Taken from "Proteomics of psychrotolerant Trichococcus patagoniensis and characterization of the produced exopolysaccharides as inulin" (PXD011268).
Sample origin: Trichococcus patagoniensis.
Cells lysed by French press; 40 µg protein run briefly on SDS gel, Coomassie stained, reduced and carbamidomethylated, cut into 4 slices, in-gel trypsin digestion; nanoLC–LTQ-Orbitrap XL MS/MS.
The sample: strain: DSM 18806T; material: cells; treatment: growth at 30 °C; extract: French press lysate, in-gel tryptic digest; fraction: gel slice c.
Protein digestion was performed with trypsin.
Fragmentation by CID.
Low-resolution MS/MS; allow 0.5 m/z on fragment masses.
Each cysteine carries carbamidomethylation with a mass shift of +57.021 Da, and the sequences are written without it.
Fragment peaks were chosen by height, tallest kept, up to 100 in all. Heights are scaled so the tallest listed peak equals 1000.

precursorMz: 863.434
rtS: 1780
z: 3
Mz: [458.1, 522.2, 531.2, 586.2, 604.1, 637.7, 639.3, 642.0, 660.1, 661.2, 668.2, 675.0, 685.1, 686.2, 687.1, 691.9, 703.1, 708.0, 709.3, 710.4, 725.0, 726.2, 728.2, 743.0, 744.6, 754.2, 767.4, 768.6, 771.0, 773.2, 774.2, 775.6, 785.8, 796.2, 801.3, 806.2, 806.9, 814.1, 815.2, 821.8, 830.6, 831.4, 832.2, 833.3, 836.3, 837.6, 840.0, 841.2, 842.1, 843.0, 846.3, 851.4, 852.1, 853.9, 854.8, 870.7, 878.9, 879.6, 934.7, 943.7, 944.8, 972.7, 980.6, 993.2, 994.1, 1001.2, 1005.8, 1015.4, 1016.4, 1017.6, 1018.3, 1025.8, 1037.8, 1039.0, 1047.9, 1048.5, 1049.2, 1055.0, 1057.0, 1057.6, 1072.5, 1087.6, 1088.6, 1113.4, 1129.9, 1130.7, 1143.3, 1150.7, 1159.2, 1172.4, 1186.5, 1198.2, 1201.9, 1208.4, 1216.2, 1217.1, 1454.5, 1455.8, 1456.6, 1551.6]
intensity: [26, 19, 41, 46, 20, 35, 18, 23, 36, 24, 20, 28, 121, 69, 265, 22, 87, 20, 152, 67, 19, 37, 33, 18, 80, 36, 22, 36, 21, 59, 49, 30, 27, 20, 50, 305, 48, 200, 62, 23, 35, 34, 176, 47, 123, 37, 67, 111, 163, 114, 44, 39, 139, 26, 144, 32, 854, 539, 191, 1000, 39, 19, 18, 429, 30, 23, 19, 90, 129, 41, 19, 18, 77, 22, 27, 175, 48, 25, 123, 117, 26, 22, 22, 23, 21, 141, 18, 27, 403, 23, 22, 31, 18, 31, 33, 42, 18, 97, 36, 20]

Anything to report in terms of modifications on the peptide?
Yes, namely oxidation on M5.

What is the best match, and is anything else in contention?
#1 ATVGM(ox)QVEPGDDVRVNGNQIFVAR (99%)

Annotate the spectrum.
- y12 2+, 687.1
- y13 2+, 744.6
- y16 2+, 878.9
- y17 2+, 943.7
- y18 2+, 993.2
- y19 2+, 1057.0
- y20 2+, 1130.7
- y21 2+, 1159.2
- y22 3+, 806.2
- b7, 703.1
- b8, 832.2
- y17-H2O 2+, 934.7
- b8 13C, 833.3

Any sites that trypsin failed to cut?
Count: 1. Location: after R14.

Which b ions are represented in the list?
b7 and b8.

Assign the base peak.
m/z 943.7 is y17 2+: the last 17 residues (EPGDDVRVNGNQIFVAR), charge 2+.

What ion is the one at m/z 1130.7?
The ion observed at m/z 1130.7 is y20 2+. It represents the last 20 residues (MQVEPGDDVRVNGNQIFVAR), charge 2+.